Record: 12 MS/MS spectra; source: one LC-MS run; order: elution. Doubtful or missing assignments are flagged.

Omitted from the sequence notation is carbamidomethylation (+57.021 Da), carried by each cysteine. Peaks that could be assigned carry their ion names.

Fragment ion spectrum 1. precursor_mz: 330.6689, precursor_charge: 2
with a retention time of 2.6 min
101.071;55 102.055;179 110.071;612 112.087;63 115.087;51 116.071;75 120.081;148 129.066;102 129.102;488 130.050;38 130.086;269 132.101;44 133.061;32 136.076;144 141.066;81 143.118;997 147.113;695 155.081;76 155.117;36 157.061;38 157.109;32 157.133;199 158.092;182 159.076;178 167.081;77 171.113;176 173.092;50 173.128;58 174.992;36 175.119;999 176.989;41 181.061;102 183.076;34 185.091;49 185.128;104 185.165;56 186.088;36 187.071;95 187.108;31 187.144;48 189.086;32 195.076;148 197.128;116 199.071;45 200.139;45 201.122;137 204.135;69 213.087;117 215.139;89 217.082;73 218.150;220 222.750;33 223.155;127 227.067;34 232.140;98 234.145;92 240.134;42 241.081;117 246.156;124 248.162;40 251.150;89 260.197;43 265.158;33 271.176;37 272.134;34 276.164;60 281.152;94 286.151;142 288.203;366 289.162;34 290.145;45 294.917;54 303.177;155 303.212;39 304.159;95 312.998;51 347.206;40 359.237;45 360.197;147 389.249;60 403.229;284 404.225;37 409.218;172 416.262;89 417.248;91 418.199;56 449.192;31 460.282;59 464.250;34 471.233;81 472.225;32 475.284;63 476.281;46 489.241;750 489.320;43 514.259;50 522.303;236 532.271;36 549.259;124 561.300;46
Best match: unknown

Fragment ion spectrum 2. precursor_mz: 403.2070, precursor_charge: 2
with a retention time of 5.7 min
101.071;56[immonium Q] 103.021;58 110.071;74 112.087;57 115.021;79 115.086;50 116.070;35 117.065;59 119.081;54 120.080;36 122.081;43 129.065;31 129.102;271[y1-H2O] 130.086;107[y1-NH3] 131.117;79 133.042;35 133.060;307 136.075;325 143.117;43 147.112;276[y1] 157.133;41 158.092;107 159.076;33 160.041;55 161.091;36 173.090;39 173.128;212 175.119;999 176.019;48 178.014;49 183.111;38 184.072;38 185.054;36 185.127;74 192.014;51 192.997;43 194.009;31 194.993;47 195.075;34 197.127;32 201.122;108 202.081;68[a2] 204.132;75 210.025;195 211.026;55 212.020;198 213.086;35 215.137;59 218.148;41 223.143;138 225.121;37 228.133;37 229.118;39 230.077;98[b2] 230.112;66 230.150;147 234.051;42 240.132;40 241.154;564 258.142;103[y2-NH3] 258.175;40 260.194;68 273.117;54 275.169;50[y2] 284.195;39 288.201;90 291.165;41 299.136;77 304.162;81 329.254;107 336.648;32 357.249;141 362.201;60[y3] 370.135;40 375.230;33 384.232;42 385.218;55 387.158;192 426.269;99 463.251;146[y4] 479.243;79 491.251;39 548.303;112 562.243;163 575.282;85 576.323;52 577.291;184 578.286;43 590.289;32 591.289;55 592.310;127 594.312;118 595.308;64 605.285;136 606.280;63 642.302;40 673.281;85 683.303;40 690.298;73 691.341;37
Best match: NDLTSQK (low)

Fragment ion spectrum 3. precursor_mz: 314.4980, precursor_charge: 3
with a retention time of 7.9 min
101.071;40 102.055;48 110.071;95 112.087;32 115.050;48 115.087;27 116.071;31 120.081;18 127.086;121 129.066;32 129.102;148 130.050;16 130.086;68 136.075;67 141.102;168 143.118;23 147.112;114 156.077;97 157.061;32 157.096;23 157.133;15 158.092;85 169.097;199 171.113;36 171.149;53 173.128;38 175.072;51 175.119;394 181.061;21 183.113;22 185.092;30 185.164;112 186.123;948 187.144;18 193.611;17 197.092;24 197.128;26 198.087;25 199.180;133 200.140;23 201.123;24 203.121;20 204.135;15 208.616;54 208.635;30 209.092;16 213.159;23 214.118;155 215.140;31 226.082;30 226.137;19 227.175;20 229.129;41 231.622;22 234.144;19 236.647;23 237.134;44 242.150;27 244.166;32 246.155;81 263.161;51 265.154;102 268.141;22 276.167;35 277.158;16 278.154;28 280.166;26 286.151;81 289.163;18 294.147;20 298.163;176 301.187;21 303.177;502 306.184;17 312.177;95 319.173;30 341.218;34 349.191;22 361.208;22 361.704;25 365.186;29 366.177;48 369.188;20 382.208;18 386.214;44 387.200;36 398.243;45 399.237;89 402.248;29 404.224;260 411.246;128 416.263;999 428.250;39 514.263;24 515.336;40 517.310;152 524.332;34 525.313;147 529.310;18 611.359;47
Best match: unknown

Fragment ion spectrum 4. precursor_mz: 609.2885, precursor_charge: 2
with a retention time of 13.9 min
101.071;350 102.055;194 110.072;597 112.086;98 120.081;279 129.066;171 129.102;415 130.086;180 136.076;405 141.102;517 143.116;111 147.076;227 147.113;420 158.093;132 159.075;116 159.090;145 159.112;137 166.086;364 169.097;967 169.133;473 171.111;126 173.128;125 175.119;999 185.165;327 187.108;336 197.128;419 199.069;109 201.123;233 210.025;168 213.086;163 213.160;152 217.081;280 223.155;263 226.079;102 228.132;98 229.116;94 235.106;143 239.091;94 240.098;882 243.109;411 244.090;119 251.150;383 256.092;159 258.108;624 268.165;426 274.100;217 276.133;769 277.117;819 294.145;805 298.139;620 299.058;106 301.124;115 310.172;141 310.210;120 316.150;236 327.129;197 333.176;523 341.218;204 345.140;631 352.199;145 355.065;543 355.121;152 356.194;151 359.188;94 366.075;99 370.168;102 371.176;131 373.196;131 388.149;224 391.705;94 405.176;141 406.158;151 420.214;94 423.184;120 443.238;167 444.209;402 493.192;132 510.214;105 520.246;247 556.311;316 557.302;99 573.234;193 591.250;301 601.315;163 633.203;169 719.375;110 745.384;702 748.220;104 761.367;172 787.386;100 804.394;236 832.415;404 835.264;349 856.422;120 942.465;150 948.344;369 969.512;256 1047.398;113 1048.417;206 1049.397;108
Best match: none found

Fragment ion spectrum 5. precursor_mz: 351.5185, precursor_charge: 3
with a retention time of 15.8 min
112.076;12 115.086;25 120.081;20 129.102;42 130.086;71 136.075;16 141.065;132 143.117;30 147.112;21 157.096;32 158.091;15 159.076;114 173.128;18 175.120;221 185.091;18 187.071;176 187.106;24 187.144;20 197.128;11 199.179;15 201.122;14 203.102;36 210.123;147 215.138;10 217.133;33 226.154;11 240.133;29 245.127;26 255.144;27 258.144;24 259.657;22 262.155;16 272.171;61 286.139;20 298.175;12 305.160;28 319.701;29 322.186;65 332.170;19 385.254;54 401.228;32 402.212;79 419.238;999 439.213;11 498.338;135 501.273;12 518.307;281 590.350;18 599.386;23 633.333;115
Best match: not identified

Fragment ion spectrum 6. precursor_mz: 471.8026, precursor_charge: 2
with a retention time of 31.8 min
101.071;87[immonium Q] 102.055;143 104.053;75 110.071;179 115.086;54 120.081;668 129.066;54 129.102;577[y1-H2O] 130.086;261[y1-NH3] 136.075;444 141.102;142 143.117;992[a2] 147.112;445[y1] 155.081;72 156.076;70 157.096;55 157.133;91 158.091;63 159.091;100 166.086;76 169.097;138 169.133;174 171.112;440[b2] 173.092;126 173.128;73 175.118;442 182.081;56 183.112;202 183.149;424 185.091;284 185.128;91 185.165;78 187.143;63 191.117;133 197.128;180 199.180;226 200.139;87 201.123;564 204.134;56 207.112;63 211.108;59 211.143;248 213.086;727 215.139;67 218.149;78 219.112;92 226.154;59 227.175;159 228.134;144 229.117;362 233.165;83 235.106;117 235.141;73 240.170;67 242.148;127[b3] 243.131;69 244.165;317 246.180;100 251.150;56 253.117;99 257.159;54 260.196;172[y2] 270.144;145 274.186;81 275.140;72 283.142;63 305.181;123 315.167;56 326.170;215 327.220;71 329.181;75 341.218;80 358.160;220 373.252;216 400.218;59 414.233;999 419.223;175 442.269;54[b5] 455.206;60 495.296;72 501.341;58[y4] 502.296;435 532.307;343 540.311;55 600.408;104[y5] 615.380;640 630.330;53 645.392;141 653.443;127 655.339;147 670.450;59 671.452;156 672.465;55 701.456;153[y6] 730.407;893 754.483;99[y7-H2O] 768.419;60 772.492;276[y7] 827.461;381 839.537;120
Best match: GLATVQILK (fairly high)
Mods: none; Monoisotopic mass: 941.5910 Da; Precursor error: -0.3 ppm; Bond coverage: 6 of 8
Probable second peptide in the scan: LPDIEVVR, 2+, precursor 470.78. Ions: y1 175.118, b2 211.143, y2 274.186, b3 326.170, y4 502.296, y5 615.380, y6 730.407, y7 827.461

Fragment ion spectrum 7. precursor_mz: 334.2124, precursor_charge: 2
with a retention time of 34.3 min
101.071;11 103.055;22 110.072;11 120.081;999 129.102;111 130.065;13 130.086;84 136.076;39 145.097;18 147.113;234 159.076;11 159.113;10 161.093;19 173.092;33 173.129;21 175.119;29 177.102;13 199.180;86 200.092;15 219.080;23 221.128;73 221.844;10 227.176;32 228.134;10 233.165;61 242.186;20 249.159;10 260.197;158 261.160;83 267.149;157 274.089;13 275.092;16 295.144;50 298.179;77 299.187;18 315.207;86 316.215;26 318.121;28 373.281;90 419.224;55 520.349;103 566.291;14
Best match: no confident match

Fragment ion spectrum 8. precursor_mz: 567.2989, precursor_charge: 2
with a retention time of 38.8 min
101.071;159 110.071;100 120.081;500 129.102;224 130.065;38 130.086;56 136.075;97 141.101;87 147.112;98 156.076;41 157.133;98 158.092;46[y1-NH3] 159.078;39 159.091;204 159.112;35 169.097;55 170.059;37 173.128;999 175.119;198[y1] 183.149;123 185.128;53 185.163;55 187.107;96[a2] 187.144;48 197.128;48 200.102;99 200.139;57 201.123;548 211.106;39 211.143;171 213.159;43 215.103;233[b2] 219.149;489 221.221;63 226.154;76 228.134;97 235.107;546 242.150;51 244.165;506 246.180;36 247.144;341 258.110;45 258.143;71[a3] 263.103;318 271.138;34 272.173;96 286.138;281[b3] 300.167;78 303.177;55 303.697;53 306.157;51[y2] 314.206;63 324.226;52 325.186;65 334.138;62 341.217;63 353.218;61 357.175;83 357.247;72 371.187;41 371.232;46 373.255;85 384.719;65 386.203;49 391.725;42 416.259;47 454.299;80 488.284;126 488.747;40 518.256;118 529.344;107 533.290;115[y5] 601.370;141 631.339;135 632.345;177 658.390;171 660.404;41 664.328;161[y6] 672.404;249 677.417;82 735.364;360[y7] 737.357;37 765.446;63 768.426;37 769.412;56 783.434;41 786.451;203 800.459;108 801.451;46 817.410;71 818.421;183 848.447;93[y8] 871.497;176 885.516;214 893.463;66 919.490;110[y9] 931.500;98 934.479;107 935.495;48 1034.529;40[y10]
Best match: VDAIAMGLGMR (fairly high)
Mods: none; Monoisotopic mass: 1132.5733 Da; Precursor error: +8.8 ppm; Bond coverage: 8 of 10
Probable second peptide in the scan: DFAQAIDVVR, 2+, precursor 567.30. Ions: b2 263.103, b3 334.138, y3 373.255, y4 488.284, y5 601.370, y6 672.404, y7 800.459, y8 871.497

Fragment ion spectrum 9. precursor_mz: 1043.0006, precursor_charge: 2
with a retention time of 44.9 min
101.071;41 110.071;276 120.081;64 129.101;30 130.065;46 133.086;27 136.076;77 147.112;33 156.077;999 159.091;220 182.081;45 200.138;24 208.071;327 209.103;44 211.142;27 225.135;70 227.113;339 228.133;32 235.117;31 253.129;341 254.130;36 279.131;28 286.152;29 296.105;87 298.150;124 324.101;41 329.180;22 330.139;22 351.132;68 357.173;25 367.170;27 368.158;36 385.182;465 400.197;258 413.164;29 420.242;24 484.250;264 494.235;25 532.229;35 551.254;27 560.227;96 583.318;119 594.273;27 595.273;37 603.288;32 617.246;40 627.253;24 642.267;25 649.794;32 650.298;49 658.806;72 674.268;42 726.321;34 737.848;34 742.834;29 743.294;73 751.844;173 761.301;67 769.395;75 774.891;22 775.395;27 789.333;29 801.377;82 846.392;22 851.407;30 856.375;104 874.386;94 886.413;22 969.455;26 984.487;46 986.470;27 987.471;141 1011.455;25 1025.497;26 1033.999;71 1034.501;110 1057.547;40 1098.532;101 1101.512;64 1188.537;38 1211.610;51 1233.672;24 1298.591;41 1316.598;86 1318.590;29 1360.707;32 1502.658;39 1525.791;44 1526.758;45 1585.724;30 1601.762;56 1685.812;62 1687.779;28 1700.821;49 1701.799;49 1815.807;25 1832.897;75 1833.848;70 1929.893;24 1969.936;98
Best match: unidentified

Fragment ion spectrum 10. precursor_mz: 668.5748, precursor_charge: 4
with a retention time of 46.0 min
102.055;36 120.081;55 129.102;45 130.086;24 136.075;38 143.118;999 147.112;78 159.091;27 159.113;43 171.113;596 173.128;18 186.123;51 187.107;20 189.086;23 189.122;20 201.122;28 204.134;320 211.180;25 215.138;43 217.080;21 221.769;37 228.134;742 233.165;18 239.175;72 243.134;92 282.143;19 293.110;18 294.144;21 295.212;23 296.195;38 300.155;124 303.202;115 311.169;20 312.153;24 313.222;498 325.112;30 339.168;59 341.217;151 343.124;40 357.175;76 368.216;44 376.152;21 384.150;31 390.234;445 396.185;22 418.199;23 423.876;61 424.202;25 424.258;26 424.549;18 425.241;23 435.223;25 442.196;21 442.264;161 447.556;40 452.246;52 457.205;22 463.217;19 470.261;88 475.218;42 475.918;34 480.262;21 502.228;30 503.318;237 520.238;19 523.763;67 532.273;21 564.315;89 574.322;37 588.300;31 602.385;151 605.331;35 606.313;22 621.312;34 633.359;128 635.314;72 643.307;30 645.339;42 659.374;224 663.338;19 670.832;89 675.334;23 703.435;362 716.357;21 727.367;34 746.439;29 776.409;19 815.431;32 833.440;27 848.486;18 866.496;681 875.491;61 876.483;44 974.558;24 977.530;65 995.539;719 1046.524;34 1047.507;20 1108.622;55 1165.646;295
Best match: no confident match
Part of the spectrum fits: GLGLEYTVISVGK, 2+, precursor 668.38. Ions: y1 147.112, b2 171.113, y2 204.134, b3 228.134, y3 303.202, b4 341.217, y4 390.234, b5 470.261, y5 503.318, y6 602.385, y7 703.435, b8 833.440, y8 866.496, y9 995.539, y10 1108.622, y11 1165.646

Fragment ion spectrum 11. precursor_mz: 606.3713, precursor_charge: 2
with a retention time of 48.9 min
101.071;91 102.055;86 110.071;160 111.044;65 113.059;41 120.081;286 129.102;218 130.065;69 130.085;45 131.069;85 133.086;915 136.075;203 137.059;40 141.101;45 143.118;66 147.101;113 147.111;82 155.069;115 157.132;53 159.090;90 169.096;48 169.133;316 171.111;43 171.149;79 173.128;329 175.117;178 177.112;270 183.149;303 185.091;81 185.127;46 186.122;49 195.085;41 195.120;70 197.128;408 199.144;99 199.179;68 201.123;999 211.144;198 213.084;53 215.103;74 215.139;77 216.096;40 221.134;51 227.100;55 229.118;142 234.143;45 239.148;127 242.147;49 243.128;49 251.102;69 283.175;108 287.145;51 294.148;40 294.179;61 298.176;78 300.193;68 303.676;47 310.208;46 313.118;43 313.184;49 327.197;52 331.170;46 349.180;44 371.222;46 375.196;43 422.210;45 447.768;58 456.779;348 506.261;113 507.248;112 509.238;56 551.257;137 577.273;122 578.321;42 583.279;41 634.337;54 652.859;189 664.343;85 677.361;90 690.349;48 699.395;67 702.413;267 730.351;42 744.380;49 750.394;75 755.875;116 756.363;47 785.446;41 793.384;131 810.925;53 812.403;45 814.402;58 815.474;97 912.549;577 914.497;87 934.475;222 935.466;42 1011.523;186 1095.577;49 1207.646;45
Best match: unknown

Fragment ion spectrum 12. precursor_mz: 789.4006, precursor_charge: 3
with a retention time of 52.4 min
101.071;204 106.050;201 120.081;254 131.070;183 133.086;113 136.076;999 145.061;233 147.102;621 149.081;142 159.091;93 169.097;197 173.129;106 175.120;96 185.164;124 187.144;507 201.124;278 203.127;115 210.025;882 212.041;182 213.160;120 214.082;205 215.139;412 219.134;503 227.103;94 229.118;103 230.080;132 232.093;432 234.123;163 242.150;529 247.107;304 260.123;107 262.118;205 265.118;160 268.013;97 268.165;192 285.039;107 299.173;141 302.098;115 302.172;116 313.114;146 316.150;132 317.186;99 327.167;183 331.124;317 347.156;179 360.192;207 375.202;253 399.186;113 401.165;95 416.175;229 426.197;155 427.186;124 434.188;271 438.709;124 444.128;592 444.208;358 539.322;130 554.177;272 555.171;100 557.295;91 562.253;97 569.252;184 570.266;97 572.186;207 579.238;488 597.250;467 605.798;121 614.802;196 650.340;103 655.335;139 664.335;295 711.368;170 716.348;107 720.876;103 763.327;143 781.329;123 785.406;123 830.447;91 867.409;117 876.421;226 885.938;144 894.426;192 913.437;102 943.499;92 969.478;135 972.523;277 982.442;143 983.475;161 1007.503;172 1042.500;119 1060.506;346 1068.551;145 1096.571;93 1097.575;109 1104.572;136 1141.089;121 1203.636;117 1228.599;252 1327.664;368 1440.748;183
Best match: unidentified

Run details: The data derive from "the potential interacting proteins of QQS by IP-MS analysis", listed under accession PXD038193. The sample analysed here came from Arabidopsis thaliana. Anthers at flower stages 12-15 were collected; proteins were immunoprecipitated via the FLAG or GFP tag and analysed by LC-MS/MS on an LTQ instrument. Digestion: trypsin. The instrument in this experiment was LTQ; ions were fragmented by HCD.